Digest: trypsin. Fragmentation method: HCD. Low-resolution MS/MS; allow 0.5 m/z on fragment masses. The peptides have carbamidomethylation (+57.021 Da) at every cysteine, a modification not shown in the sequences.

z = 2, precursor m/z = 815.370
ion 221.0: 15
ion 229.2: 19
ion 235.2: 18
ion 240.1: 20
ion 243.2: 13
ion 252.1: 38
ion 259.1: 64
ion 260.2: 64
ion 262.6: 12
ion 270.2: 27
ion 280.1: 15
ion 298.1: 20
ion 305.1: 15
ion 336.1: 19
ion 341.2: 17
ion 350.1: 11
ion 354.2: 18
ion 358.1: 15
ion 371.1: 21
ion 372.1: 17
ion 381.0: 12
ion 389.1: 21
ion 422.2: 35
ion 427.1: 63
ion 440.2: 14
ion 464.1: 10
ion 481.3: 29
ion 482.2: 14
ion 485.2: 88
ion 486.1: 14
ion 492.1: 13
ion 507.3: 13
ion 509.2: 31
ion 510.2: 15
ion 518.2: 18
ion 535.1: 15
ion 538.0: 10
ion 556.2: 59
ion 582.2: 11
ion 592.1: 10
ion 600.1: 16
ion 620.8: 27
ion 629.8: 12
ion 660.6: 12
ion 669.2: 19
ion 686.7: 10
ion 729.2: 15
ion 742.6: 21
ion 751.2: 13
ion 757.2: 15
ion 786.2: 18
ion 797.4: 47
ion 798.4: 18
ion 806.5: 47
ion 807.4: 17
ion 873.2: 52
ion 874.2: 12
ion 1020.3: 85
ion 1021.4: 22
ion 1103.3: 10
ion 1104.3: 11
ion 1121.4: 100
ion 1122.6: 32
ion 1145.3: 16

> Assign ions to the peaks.
b2-H2O 240.1 | b3 372.1 | a4 481.3 | y3 485.2 | y3 13C 486.1 | b4-NH3 492.1 | b4 509.2 | y4-H2O or a5 582.2 | b5-H2O 592.1 | y4 600.1 | y10²⁺ 629.8 | y5 729.2 | y12²⁺ 751.2 | b6 757.2 | y6 786.2 | precursor-H2O²⁺ 806.5 | y7 873.2 | y7 13C 874.2 | y8 1020.3 | y8 13C 1021.4 | y9 1121.4 | y9 13C 1122.6 | b10 1145.3

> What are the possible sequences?
KENHTFSGEDYFR 0.99